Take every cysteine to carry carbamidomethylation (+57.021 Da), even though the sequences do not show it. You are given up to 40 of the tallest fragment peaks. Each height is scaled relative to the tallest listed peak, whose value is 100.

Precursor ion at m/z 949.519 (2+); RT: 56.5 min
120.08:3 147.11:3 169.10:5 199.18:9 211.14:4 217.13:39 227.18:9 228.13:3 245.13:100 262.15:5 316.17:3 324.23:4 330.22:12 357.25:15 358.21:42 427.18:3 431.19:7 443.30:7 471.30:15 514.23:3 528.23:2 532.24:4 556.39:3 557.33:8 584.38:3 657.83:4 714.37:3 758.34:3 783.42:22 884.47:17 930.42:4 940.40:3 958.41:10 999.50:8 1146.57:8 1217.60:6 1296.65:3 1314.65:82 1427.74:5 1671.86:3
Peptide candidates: {"LLPFIPAFDTPEGE[Methyl]PLK": 0.85}
Mods: methylation on E14 | Matched intensity: 91% | Cleavages seen: 12 of 16
Assigned peaks: 245.13 internal PF | 1314.65 y12 | 358.21 internal LPF | 217.13 internal PF-CO | 783.42 y7 | 884.47 y8 | 471.30 b4 | 357.25 y3 | 199.18 a2 | 227.18 b2 | 1146.57 y10 | 557.33 y5 | 999.50 y9 | 443.30 a4 | 431.19 internal PAFD | 1217.60 y11 | 169.10 internal PA | 1427.74 y13 | 324.23 b3 | 657.83 y12^2 | 532.24 internal PAFDT | 211.14 internal LP | 1296.65 y12-H2O | 584.38 b5 | 120.08 immonium F | 427.18 internal PEGE[Methyl] | 147.11 y1 | 1671.86 y15 | 556.39 a5 | 316.17 internal PAF | 714.37 y13^2

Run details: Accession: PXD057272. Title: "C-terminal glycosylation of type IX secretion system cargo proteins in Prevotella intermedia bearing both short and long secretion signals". The sample material stems from Prevotella intermedia ATCC 25611 = DSM 20706. Experimental condition: strain: ATCC 25611; medium: brain-heart infusion and tryptic soy broth with hemin, vitamin K and cysteine; time: 24 h growth. Proteins were proteolysed with trypsin. The measurements were made on Orbitrap Fusion Lumos.